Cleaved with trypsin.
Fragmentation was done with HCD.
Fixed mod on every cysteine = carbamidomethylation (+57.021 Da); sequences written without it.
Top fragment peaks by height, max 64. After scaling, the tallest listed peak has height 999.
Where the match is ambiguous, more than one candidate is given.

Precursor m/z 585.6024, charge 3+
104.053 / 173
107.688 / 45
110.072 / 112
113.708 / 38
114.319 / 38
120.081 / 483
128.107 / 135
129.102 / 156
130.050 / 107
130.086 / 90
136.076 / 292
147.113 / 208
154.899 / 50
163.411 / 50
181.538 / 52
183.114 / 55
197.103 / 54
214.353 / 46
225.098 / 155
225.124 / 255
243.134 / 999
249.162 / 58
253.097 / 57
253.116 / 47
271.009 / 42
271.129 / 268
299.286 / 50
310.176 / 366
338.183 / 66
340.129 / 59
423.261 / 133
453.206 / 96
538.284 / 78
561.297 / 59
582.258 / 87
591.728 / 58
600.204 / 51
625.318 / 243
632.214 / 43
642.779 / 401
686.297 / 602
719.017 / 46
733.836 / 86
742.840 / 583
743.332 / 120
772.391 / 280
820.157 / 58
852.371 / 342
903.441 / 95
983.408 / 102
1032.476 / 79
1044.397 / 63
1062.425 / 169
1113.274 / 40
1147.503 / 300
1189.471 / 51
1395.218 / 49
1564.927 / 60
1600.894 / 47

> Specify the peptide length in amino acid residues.
Residues: 14.

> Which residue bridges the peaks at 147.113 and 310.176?
The gap comes to 163.063. The residue that fits is tyrosine (Y), residue mass 163.063.

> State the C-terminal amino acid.
Lysine, symbol K.

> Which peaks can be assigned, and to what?
  147.113 y1
  310.176 y2
  423.261 y3
  538.284 y4
  625.318 y5
  772.391 y6
  1032.476 y8
  1147.503 y9
  642.779 y10(2+)
  686.297 y11(2+)
  742.840 y12(2+)
  271.129 b2
  852.371 b7
  983.408 b8
  129.102 y1-H2O
  130.086 y1-NH3
  733.836 y12-H2O(2+)
  253.116 b2-H2O
  130.050 a1
  243.134 a2
  197.103 int. SH-CO
  225.098 int. SH
  338.183 int. ISH
  453.206 int. ISHD
  104.053 imm M
  110.072 imm H
  120.081 imm F
  136.076 imm Y

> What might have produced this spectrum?
(ac)-DLISHDEMFSDIYK
Match probability: 0.99

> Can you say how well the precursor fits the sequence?
Since the calculated m/z is 585.6029, the error works out to -0.9 ppm.

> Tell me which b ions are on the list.
b2, b7 and b8.